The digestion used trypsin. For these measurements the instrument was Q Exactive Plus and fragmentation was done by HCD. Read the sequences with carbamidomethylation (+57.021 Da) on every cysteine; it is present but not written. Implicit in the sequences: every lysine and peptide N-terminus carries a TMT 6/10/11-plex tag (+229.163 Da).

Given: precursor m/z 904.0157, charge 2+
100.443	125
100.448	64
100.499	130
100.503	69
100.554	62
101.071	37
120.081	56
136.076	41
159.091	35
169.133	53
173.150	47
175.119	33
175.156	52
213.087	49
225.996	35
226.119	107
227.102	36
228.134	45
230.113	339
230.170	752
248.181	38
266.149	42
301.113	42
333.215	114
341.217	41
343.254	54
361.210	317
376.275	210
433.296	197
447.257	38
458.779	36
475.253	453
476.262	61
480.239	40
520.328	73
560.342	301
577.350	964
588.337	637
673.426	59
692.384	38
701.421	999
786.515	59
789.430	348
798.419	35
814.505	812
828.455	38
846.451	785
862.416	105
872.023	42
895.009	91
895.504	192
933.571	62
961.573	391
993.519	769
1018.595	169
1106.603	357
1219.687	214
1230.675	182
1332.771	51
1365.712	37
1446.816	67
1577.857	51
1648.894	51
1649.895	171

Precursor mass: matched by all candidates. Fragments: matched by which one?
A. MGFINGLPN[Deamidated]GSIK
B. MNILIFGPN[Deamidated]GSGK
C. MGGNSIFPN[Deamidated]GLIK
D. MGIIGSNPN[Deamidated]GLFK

Option B.

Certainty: secure
Annotated peaks: 120.081 (immonium F), 213.087 (int(PN[Deamidated])), 228.134 (int(NI)), 230.170 (whole tag), 333.215 (a(1)), 341.217 (int(NIL)), 361.210 (b(1)), 376.275 (y(1)), 433.296 (y(2)), 447.257 (a(2)), 475.253 (b(2)), 520.328 (y(3)), 560.342 (a(3)), 577.350 (y(4)), 588.337 (b(3)), 673.426 (a(4)), 701.421 (b(4)), 786.515 (a(5)), 789.430 (y(6)), 814.505 (b(5)), 846.451 (y(7)), 895.009 (p-18^2), 895.504 (p-17^2), 961.573 (b(6)), 993.519 (y(8)), 1018.595 (b(7)), 1106.603 (y(9)), 1219.687 (y(10)), 1230.675 (b(9)), 1332.771 (y(11)), 1446.816 (y(12))